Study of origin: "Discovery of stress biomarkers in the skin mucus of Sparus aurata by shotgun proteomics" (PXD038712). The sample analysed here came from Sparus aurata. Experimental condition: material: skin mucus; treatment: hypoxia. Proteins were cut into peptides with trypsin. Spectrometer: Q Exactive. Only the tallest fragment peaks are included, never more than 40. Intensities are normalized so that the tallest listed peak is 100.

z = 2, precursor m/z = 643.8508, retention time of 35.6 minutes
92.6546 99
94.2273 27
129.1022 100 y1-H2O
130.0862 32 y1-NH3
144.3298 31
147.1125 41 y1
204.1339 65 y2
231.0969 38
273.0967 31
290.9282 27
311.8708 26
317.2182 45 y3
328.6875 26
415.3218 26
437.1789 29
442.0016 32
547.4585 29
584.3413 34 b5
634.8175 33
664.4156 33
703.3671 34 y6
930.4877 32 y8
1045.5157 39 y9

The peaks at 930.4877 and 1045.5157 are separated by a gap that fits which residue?
With a residue mass of 115.0269, aspartate (D) matches the gap of 115.0280.

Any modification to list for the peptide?
Nope.

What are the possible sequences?
KLDQVEQELGK
Probability correct: 99%

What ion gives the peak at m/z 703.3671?
You are looking at y6 at m/z 703.3671, which corresponds to the last 6 residues (EQELGK), charge 1+.